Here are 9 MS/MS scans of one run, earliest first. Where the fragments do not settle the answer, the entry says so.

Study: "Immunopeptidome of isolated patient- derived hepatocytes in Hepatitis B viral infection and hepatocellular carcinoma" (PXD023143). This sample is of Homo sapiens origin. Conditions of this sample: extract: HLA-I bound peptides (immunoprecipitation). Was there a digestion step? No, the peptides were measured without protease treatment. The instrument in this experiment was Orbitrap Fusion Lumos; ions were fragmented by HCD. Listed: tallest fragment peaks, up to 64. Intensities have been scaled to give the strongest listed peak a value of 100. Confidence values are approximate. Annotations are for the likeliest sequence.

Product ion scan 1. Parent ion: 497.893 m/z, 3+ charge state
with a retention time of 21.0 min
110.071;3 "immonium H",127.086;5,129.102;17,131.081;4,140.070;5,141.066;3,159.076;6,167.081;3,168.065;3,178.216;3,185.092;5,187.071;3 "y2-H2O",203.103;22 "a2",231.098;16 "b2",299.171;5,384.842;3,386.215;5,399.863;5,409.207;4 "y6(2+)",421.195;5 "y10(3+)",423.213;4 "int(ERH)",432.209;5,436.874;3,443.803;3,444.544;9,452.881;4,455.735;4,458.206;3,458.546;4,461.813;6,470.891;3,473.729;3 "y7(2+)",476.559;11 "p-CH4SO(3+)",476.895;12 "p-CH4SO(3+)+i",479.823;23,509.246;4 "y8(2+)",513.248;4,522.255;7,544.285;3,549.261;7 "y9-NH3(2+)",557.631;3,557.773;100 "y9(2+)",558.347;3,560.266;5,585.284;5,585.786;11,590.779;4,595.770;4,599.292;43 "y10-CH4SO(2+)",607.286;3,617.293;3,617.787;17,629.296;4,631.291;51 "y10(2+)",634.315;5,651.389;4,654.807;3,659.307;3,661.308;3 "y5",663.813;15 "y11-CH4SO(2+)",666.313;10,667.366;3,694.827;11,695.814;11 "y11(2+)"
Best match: TEM[Oxidation]PAERHYRDA (confidence 99%)

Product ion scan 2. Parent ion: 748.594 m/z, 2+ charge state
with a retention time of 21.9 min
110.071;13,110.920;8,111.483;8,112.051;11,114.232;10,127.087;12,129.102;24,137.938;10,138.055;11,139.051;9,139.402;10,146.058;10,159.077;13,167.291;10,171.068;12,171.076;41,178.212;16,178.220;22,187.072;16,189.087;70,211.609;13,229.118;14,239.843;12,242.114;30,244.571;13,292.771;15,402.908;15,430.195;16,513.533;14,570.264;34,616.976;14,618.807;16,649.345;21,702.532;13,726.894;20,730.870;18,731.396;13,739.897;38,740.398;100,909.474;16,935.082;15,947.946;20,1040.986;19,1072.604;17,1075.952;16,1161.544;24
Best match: not identified

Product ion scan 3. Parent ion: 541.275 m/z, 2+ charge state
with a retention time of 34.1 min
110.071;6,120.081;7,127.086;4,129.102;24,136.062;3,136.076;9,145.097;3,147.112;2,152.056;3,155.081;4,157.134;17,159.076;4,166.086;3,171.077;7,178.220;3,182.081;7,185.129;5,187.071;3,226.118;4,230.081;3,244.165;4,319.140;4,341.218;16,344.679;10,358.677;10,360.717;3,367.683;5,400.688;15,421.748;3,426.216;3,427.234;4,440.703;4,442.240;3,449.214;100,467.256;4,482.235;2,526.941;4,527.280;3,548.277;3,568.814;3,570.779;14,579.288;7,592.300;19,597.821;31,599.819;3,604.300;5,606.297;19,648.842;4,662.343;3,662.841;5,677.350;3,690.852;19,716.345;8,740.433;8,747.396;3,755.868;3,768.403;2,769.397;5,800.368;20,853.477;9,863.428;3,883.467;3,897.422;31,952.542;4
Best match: no reliable match

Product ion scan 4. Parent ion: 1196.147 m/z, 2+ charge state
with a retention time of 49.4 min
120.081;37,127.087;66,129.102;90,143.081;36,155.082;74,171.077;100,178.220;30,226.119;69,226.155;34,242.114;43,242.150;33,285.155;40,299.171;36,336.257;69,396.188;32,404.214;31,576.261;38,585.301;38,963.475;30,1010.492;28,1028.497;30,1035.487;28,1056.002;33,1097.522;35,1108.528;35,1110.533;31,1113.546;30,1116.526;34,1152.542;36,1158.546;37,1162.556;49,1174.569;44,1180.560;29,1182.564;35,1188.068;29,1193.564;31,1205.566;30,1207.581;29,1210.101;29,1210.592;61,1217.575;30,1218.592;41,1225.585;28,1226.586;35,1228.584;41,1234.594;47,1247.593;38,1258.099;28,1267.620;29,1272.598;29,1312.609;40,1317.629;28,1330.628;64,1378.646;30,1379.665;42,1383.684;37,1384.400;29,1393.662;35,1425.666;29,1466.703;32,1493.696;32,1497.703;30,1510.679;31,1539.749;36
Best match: no reliable match

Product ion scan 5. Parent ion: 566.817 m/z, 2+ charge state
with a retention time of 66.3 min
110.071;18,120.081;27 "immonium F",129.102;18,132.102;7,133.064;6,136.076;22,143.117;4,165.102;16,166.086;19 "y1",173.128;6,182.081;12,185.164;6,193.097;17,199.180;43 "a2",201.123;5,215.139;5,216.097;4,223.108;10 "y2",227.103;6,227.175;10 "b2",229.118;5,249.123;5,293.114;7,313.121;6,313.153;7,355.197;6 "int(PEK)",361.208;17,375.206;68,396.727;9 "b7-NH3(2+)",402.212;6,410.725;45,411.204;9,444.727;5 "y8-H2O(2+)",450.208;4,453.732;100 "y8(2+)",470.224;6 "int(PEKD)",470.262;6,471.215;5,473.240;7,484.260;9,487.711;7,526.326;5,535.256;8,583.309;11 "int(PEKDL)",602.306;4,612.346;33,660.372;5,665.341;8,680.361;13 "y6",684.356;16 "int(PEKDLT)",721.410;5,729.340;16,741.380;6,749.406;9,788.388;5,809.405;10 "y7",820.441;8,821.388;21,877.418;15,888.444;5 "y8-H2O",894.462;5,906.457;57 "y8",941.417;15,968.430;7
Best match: LLPEKDLTGF (confidence 90%)

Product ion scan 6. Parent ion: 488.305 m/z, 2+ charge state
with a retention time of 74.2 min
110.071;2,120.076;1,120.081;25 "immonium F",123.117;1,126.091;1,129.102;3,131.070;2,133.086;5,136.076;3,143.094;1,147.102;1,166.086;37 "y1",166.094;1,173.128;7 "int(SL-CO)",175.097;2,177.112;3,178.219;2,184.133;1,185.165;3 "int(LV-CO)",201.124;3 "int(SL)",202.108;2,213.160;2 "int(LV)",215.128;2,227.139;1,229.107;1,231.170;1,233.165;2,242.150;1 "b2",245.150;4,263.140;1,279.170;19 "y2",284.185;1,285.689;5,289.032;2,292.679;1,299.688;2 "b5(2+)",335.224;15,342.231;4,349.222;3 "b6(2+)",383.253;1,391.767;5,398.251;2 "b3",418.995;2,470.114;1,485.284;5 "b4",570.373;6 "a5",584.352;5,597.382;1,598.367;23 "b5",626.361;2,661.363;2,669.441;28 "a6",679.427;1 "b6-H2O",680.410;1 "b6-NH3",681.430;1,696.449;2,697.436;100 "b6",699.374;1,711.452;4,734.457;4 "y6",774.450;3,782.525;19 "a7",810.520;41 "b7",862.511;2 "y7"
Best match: LQRSLVLF (confidence 98%)

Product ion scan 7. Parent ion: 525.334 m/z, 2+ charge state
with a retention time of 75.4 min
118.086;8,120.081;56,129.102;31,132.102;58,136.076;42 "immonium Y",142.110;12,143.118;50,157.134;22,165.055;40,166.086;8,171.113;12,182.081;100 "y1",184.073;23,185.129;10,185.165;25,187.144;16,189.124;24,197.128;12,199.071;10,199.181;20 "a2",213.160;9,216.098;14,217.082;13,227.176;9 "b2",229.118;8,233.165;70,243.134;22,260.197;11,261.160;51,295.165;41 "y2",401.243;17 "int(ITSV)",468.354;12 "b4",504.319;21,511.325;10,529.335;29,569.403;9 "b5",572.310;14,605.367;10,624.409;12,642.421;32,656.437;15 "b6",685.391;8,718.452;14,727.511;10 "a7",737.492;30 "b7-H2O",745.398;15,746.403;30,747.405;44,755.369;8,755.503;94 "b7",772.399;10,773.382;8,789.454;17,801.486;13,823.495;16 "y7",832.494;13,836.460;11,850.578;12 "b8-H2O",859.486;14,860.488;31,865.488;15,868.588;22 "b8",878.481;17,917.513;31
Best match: LLKITSVLY (confidence 95%)

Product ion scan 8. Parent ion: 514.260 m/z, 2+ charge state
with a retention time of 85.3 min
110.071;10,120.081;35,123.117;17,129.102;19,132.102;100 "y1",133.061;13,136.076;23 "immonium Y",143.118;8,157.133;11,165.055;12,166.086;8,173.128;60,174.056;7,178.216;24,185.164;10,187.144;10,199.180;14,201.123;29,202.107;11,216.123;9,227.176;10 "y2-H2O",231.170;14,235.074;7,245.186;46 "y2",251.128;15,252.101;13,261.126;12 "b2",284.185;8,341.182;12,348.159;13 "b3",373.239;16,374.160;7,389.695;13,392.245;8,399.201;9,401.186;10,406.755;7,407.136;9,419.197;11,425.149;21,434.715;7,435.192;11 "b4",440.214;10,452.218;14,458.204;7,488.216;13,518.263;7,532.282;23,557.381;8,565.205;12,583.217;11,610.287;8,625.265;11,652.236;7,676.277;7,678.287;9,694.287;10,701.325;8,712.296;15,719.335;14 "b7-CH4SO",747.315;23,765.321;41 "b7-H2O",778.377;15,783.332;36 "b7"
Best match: M[Oxidation]LSSQYGLI (confidence 85%)

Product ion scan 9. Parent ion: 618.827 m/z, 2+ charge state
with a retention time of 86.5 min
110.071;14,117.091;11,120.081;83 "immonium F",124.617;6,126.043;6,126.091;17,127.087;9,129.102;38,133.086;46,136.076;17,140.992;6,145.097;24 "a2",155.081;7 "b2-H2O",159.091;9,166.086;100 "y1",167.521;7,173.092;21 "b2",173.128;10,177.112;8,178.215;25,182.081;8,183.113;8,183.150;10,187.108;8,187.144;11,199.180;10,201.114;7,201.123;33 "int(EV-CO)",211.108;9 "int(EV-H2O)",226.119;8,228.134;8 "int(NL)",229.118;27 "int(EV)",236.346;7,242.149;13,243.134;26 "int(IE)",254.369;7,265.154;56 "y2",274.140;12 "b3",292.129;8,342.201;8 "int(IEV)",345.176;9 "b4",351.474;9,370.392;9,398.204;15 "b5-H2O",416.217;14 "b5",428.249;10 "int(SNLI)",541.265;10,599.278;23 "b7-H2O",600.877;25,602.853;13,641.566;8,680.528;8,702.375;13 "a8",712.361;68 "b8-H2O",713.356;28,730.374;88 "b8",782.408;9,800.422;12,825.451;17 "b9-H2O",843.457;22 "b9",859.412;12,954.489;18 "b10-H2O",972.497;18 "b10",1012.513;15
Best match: TATAASNLIEVF (confidence 99%)